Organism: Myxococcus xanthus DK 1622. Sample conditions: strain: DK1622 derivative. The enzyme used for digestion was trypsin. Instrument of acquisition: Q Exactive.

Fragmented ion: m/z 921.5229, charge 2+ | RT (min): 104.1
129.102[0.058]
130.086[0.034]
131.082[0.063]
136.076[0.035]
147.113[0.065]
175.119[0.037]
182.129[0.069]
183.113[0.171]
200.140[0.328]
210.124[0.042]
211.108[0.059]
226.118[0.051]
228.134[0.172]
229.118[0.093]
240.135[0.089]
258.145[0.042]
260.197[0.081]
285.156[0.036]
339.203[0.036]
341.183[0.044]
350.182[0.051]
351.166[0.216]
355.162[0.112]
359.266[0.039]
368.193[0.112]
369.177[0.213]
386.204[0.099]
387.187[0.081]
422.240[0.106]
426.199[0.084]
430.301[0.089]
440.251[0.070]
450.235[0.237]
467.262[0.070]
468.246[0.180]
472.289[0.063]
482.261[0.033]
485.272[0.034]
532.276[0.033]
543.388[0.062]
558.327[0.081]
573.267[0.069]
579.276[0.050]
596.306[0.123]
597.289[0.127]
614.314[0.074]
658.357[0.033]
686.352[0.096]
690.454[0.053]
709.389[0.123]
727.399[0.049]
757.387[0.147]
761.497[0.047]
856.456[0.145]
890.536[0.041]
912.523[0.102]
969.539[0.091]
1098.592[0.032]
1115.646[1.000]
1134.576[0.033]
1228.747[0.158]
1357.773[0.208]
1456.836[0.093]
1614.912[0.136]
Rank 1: QVGTVEIPQEAFLAVLK - confident
Modifications: none
Chemical formula: C85H140N20O25
Precursor mass error: +0.8 ppm
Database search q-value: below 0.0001
Protein: Elongation factor 4 (lepA, Q1D6M1)
Location: 584-600
Precursor neutral mass: 1841.031 Da
Peak assignments: 1115.646 = y10, 200.140 = a2, 369.177 = b4-NH3, 1357.773 = y12, 468.246 = b5-NH3, 228.134 = b2, 1614.912 = y15, 597.289 = b6-NH3, 709.389 = b7-H2O, 596.306 = b6-H2O, 368.193 = b4-H2O, 355.162 = internal PQE, 912.523 = parent-H2O^2, 386.204 = b4, 686.352 = internal PQEAFL, 229.118 = internal VE, 1456.836 = y13, 240.135 = internal VGT-H2O, 430.301 = y4, 426.199 = internal PQEA, 558.327 = y10^2, 387.187 = internal GTVE, 260.197 = y2, 614.314 = b6, 467.262 = b5-H2O, 573.267 = internal PQEAF, 147.113 = y1, 543.388 = y5, 211.108 = b2-NH3, 129.102 = y1-H2O, 690.454 = y6, 226.118 = internal PQ, 727.399 = b7, 761.497 = y7, 210.124 = b2-H2O, 258.145 = internal VGT, 890.536 = y8, 359.266 = y3, 285.156 = b3, 339.203 = internal IPQ, 130.086 = y1-NH3, 485.272 = b5, 1134.576 = b11-H2O